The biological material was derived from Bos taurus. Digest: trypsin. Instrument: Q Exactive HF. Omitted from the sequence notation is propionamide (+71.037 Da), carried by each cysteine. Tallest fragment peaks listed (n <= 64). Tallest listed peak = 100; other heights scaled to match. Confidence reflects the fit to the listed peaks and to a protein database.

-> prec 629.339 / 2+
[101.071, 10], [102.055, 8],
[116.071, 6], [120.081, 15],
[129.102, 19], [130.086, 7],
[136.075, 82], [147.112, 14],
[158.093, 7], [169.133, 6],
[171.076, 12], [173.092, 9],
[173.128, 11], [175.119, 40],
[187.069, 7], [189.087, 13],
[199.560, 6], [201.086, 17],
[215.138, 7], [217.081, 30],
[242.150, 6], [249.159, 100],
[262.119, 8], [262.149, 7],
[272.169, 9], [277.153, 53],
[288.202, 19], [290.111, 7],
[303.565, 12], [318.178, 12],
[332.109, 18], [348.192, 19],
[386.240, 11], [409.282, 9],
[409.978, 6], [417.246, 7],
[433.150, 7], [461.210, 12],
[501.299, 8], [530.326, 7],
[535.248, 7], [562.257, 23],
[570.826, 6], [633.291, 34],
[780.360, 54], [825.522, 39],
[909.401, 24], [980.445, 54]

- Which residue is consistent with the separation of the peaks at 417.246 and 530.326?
  Difference 113.080, in line with leucine or isoleucine (L/I) (residue mass 113.084).

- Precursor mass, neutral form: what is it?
  1256.663 Da, where the mass equals 2 times (m/z − 1.00728).

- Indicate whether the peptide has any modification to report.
  No, none to report.

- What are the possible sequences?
  TDDTPVVLVGNK
Conf.: 99%

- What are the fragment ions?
  129.102 -> y1-H2O, 130.086 -> y1-NH3, 147.112 -> y1, 189.087 -> a2, 217.081 -> b2, 318.178 -> y3, 332.109 -> b3, 417.246 -> y4, 433.150 -> b4, 530.326 -> y5, 825.522 -> y8
Probably mixed in: YLAEFATGNDR [z=2] - 175.119 -> y1, 277.153 -> b2, 348.192 -> b3, 461.210 -> y4, 562.257 -> y5, 633.291 -> y6, 780.360 -> y7, 909.401 -> y8, 980.445 -> y9